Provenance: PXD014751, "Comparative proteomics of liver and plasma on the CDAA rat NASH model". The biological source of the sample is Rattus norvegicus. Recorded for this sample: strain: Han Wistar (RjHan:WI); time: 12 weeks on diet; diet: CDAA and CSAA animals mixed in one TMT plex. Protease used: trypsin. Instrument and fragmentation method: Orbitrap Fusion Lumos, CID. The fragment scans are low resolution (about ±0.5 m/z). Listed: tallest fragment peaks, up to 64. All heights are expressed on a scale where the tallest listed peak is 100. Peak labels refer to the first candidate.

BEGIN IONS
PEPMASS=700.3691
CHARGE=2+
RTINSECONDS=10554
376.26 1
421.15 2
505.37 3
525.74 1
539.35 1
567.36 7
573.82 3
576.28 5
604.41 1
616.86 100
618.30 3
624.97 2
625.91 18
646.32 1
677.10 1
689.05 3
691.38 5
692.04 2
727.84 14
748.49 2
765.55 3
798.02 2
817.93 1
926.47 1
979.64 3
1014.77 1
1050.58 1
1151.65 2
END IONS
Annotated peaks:
567.36	b3
691.38	precursor-H2O 2+
765.55	b5
979.64	b7
1050.58	b8
1151.65	b9
Likeliest peptide: [+229.1629]-YSSPTTIATVM [0.99]
PTMs: a TMT 6/10/11-plex tag on the N-terminus
Molecular formula: C59[13C]4H103N12[15N]O20S
Error: -2.2 ppm
Matched intensity: 11%
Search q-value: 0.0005
Source protein: Peroxisomal bifunctional enzyme (Ehhadh, P07896)
Species: Rattus norvegicus
Measured neutral mass: 1398.724 Da
Termini: one end was not made by the enzyme